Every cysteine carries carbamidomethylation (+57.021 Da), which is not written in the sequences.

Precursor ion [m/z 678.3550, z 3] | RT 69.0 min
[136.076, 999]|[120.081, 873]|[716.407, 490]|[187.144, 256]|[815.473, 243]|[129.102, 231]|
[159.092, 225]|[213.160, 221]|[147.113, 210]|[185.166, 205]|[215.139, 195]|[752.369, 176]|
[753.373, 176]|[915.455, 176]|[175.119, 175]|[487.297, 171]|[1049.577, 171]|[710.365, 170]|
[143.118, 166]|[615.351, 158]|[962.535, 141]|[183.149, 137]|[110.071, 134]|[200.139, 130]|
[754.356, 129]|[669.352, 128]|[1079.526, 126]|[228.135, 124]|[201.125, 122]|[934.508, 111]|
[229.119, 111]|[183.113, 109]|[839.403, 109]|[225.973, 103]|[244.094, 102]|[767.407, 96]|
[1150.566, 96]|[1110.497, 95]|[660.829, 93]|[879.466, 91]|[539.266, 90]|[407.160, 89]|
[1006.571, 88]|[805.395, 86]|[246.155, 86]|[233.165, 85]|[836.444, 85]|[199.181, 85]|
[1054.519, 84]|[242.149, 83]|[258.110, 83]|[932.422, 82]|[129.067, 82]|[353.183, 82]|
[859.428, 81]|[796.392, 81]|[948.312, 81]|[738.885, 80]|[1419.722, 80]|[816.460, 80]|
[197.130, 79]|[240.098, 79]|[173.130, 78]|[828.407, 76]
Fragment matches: y1 +R 175.119, y2 +A 246.155, y4 +LQ 487.297, y5 +Q 615.351, y6 +T 716.407, y7 +V 815.473, y8 +F 962.535, y9 +S 1049.577, y13 2+ 738.885, b2 +EQ 258.110, y15-H2O 2+ 879.466, b2-H2O 240.098, b3-H2O 353.183, b4-H2O 539.266, imm F 120.081, imm W 159.092
Hits:
1) EQLWLANESFVTQLQAR (very strong)
PTMs: none | Calculated monoisotopic mass: 2032.0378 Da | Error: +2.6 ppm | Intensity explained: 33% | Measured neutral mass: 2032.043 Da | Residues the ladder does not order: E1-Q2, L3-W4, L5-E8, L14-Q15

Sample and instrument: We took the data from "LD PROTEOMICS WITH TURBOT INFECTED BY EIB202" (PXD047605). organism=Scophthalmus maximus. The sample: material: liver lipid droplets; time: 48 hours post-injection; treatment: PBS injection (control). The protease used was trypsin. Mass spectrometer Q Exactive HF, fragmentation HCD.